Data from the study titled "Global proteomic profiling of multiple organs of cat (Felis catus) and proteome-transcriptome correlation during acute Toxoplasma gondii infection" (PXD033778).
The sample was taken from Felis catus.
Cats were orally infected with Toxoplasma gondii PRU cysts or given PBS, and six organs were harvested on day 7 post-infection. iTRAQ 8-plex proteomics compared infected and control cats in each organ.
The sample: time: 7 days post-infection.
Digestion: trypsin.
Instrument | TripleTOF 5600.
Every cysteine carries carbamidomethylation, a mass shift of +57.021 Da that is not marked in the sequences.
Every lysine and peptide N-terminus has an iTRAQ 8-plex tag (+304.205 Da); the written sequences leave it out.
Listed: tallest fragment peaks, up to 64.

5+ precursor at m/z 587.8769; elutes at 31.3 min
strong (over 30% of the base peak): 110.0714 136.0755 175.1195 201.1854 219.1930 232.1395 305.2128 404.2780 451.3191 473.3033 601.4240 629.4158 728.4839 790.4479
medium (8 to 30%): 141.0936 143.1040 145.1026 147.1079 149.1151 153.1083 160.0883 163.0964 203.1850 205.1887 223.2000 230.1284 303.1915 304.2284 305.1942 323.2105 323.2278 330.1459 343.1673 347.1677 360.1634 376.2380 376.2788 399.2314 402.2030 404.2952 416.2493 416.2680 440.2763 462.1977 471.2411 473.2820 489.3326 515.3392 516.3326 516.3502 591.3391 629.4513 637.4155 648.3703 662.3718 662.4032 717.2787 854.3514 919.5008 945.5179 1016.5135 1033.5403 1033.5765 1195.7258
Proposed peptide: VPFDAATLHTSTAMAAQHGM[+15.9949]DDDGR (35%) / VPFDAATLHTSTAM[+15.9949]AAQHGMDDDGR (25%)
Observed mass: 2934.348 Da
Matched peaks under the best match:
110.0714 immonium H
175.1195 y1
232.1395 y2
305.2128 tag ion
330.1459 y3-NH3
347.1677 y3
376.2788 a1
404.2780 b1
462.1977 y4
717.2787 y7-CH4SO